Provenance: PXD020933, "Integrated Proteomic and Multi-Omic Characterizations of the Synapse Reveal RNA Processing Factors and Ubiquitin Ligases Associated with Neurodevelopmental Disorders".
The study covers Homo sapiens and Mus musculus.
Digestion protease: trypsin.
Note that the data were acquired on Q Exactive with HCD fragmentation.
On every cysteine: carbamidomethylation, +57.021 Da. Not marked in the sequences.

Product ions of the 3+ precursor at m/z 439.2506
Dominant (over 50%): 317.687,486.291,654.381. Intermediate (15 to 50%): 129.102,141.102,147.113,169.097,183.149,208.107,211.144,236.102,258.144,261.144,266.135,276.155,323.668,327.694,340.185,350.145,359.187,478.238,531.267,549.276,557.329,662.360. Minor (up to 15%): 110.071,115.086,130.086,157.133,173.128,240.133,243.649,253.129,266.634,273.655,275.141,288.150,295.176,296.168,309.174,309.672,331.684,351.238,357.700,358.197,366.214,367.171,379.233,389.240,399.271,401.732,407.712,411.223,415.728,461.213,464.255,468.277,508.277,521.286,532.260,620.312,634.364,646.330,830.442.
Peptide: KSQDSRKPLQ[+0.9840]K [40%]
Neutral mass: 1314.730 Da
Peak identities: y(4) 486.291 | y(2) 276.155 | y(2)-H2O 258.144 | y(1)-H2O 129.102 | y(1) 147.113 | y(4) 2+ 243.649 | y(1)-NH3 130.086 | y(3) 389.240 | b(7) 830.442 | b(8) 2+ 464.255 | b(7) 2+ 415.728 | y(4)-H2O 468.277